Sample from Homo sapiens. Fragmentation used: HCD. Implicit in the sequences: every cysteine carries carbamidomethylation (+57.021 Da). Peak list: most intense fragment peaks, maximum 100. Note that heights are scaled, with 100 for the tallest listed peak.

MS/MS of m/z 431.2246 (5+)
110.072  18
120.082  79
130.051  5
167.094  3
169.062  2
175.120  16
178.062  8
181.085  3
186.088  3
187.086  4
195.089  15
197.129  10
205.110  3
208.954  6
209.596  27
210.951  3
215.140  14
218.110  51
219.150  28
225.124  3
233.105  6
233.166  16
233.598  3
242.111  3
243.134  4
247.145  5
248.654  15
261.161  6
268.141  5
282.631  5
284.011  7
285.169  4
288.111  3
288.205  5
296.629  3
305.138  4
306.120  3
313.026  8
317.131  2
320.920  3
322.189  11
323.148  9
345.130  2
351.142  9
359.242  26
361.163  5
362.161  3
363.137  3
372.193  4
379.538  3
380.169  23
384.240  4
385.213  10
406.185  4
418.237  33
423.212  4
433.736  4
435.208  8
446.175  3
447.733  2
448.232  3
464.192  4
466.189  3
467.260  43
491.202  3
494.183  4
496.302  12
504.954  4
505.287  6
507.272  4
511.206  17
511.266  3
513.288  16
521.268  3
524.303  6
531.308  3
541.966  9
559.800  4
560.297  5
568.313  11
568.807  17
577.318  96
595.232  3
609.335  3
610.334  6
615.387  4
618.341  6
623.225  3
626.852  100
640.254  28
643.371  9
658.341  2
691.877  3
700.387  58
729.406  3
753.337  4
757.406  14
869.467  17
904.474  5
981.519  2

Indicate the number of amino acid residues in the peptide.
Residue count: 18.

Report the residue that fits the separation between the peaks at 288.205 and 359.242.
Here the gap is 71.037, a match for alanine (A) with its residue mass of 71.037.

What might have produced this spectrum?
GHQGMELFVQRPEFHALR
Estimated confidence: high
Close rivals: none close

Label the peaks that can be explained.
110.07 -> imm(H), 120.08 -> imm(F), 167.09 -> a2, 175.12 -> y1, 186.09 -> int. QG, 195.09 -> b2, 215.14 -> int. EL-CO, 219.15 -> int. FV-CO, 225.12 -> int. EL-H2O, 233.17 -> int. LF-CO, 243.13 -> int. EL, 247.15 -> int. FV, 248.65 -> y4++, 261.16 -> int. LF, 285.17 -> int. QR, 288.21 -> y2, 305.14 -> b3-H2O, 306.12 -> b3-NH3, 317.13 -> int. QGM, 322.19 -> y5++, 323.15 -> b3, 359.24 -> y3, 362.16 -> b4-H2O, 380.17 -> b4, 384.24 -> int. VQR, 385.21 -> y9+++, 418.24 -> y10+++, 446.18 -> int. QGME, 467.26 -> y11+++, 494.18 -> b5-NH3, 496.30 -> y4, 504.95 -> y12+++, 505.29 -> y12+++ 13C, 511.21 -> b5, 511.27 -> int. QRPE, 513.29 -> y8++, 531.31 -> int. FVQR, 568.31 -> y9-H2O++, 568.81 -> y9-NH3++, 577.32 -> y9++, 618.34 -> y10-NH3++, 623.23 -> b6-NH3, 626.85 -> y10++, 640.25 -> b6, 643.37 -> y5, 691.88 -> y11-NH3++, 700.39 -> y11++, 753.34 -> b7, 869.47 -> y7

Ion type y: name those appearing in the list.
y1, y2, y3, y4, y5, y7, y8, y9, y10, y11 and y12.

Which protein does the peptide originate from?
Aminoacylase-1 (ACY1, Q03154), residues 151 to 168.

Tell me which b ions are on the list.
b2, b3, b4, b5, b6 and b7.